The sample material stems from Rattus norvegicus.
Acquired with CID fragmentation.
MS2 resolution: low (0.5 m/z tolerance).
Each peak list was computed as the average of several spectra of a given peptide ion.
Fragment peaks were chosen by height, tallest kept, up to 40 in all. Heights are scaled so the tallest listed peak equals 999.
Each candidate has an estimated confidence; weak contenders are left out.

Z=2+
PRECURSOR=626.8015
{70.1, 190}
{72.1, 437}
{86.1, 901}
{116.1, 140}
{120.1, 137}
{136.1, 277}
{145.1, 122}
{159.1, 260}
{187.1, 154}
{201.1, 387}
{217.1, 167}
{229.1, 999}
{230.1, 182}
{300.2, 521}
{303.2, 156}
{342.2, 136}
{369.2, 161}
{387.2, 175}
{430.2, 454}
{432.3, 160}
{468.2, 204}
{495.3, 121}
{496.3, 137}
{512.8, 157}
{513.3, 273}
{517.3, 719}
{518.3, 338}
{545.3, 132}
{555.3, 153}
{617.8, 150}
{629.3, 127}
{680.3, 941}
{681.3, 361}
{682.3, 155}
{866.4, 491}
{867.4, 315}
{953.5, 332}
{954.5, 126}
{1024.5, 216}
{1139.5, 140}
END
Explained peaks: 70.1 -> imm P; 136.1 -> imm Y; 159.1 -> imm W; 201.1 -> a(2); 229.1 -> b(2); 300.2 -> b(3); 369.2 -> b(4)-H2O; 387.2 -> b(4); 430.2 -> y(4); 468.2 -> y(8)-H2O^2; 512.8 -> y(9)^2; 517.3 -> y(5); 545.3 -> a(5); 555.3 -> b(5)-H2O; 617.8 -> parent-H2O^2; 680.3 -> y(6); 681.3 -> y(6)+i; 866.4 -> y(7); 867.4 -> y(7)+i; 953.5 -> y(8); 954.5 -> y(8)+i; 1024.5 -> y(9); 1139.5 -> y(10)
Peptide call: LDASWYSPGTR
ID confidence: 99%
Other candidates: none
Formula: C56H81N15O18
Intensity explained: 67%
Protein match: Thiosulfate sulfurtransferase (Tst, P24329)
Location: 32-42
Taxon: Rattus norvegicus